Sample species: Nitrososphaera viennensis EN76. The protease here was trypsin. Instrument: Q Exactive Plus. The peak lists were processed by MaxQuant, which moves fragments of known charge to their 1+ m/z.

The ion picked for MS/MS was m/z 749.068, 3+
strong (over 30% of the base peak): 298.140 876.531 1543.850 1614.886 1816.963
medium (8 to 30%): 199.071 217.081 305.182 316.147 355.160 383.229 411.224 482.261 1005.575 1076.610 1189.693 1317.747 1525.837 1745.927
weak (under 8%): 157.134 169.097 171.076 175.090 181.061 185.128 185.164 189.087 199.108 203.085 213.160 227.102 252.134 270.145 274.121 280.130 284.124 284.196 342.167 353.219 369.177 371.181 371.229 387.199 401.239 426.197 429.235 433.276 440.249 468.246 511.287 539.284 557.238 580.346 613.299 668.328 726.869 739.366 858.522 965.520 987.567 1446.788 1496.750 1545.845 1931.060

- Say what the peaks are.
  305.182: y3 +GTK
433.276: y4 +K
580.346: y5 +F
876.531: y8 +PAK
1005.575: y9 +E
1076.610: y10 +A
1189.693: y11 +L
1317.747: y13 +GA
1446.788: y14 +E
1543.850: y15 +P
1614.886: y16 +A
1745.927: y17 +M
1816.963: y18 +A
965.520: y19(2+) +I
217.081: b2 +ES
316.147: b3 +V
429.235: b4 +I
858.522: y8-18
987.567: y9-18
1525.837: y15-18
199.071: b2-18
298.140: b3-18
411.224: b4-18
482.261: b5-18
613.299: b6-18
189.087: a2
401.239: a4
157.134: int IA-28
169.097: int AP
175.090: int AM-28
185.128: int IA
185.164: int VI-28
199.108: int PE-28
203.085: int AM
213.160: int VI
227.102: int PE
274.121: int AMA
284.124: int PEG
284.196: int VIA
355.160: int APEG
369.177: int AEPA
371.229: int SVIA
468.246: int PEGAL
539.284: int PEGALA

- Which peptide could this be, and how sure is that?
  ESVIAMAPEGALAEPAKFKGTK - 99%

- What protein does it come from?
  Glucose/ribitol dehydrogenase family protein (sdr-1, A0A060HH82), residues 480 to 501.

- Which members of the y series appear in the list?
  y3, y4, y5, y8, y9, y10, y11, y13, y14, y15, y16, y17, y18 and y19.